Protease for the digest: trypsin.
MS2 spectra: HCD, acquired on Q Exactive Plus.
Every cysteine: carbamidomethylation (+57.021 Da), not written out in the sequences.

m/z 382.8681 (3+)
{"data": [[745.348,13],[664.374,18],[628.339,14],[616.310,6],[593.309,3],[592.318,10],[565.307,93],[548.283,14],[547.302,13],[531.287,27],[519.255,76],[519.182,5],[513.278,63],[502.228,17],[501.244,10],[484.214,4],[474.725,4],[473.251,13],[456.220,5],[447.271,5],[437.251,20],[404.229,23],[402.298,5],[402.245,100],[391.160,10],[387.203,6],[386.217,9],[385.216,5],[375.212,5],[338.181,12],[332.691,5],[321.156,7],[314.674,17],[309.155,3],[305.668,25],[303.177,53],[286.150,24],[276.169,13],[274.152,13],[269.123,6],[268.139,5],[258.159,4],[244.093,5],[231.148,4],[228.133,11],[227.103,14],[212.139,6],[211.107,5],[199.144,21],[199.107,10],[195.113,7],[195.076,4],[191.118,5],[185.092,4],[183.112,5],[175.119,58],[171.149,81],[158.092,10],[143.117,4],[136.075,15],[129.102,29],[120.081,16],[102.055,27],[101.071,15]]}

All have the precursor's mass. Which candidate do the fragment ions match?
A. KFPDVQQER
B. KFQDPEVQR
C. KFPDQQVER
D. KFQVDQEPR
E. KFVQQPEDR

The answer is KFQDPEVQR, option B. Matching the b and y ions to the spectrum gives 2 for A, 11 for B, 4 for C, 3 for D and 2 for E.

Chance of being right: 99%
Ion assignments: y1 (175.119); y2 (303.177); y3 (402.245); y4 (531.287); y5 (628.339); y5++ (314.674); b2 (276.169); b3 (404.229); b4 (519.255); b5 (616.310); b6 (745.348); y1-NH3 (158.092); y2-NH3 (286.150); y3-NH3 (385.216); y4-H2O (513.278); y5-H2O++ (305.668); b2-H2O (258.159); b3-H2O (386.217); b3-NH3 (387.203); b4-H2O (501.244); b4-NH3 (502.228); internal-PE-CO (199.107); internal-PE (227.103); internal-VQ (228.133); internal-QD (244.093); internal-FQD (391.160); imm. Q (101.071); imm. E (102.055); imm. F (120.081)